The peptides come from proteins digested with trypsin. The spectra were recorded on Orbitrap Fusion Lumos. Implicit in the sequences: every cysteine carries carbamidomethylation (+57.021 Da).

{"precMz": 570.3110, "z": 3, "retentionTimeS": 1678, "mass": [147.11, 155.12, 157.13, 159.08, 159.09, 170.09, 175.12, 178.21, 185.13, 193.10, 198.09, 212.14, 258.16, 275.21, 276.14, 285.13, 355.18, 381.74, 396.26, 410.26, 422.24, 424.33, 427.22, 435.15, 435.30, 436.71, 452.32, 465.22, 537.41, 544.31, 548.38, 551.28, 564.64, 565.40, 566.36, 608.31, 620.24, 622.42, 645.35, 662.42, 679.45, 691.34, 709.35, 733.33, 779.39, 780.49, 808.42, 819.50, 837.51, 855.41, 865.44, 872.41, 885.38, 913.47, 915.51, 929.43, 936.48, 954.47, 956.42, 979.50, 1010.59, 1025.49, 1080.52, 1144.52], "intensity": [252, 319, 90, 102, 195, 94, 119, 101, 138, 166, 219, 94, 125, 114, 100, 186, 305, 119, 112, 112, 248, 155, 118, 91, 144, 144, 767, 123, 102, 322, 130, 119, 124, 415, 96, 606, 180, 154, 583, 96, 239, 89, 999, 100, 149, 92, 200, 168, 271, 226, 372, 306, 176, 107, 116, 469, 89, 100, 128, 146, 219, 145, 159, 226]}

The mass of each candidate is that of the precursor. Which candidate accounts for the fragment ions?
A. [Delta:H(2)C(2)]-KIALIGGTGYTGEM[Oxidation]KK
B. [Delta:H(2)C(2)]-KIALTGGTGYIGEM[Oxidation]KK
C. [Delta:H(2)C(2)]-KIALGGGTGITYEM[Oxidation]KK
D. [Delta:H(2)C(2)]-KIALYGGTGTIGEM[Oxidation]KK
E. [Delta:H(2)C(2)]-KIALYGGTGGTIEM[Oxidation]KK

A. b and y ions matched in the spectrum: 19 for A, 7 for B, 7 for C, 7 for D and 6 for E.

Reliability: 90%
Labelled peaks: 147.11 -> y1, 275.21 -> y2, 422.24 -> y3, 551.28 -> y4, 608.31 -> y5, 709.35 -> y6, 355.18 -> y6^2+, 872.41 -> y7, 436.71 -> y7^2+, 929.43 -> y8, 465.22 -> y8^2+, 1144.52 -> y11, 155.12 -> b1, 452.32 -> b4, 565.40 -> b5, 622.42 -> b6, 679.45 -> b7, 780.49 -> b8, 837.51 -> b9, 544.31 -> y5-64, 645.35 -> y6-64, 691.34 -> y6-18, 808.42 -> y7-64, 865.44 -> y8-64, 1080.52 -> y11-64, 435.30 -> b4-17, 548.38 -> b5-17, 662.42 -> b7-17, 381.74 -> b8-18^2+, 819.50 -> b9-18, 410.26 -> b9-18^2+, 424.33 -> a4, 537.41 -> a5, 564.64 -> p-17^3+, 157.13 -> int(IA-28), 159.08 -> int(GT), 185.13 -> int(IA), 276.14 -> int(M[Oxidation]K), 435.15 -> int(TGEM[Oxidation])